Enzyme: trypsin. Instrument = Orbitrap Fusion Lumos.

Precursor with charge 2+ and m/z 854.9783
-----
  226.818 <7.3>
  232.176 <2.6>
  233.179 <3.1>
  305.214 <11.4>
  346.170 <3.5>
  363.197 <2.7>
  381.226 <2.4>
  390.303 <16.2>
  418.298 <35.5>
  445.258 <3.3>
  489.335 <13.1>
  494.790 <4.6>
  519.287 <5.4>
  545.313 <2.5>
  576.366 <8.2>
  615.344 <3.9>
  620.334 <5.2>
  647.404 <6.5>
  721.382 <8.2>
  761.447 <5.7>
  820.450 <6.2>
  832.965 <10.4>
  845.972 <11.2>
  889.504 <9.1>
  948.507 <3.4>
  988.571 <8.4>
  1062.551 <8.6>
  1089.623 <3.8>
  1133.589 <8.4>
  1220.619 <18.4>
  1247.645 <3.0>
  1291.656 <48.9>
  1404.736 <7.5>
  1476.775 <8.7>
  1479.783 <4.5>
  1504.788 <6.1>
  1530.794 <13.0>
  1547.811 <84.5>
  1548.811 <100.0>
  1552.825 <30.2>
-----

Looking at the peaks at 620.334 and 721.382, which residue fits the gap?
The gap is 101.048, which matches threonine (T), residue mass 101.048.

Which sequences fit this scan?
  [TMTpro]-IASANQVTTGVTSR: 99%

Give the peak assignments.
363.20 (y3); 519.29 (y5); 620.33 (y6); 721.38 (y7); 820.45 (y8); 948.51 (y9); 1062.55 (y10); 1133.59 (y11); 1220.62 (y12); 1291.66 (y13); 418.30 (b1); 489.34 (b2); 576.37 (b3); 647.40 (b4); 761.45 (b5); 889.50 (b6); 988.57 (b7); 1089.62 (b8); 346.17 (y3-NH3); 390.30 (a1); 845.97 (precursor-H2O^2); 305.21 (intact tag)

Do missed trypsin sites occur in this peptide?
The peptide contains none.

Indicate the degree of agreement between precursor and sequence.
The calculated m/z comes out at 854.9793, for an error of -1.1 ppm.

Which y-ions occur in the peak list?
y3, y5, y6, y7, y8, y9, y10, y11, y12 and y13.

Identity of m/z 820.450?
The annotation at m/z 820.450 is y8, which stands for the last 8 residues (VTTGVTSR), charge 1+.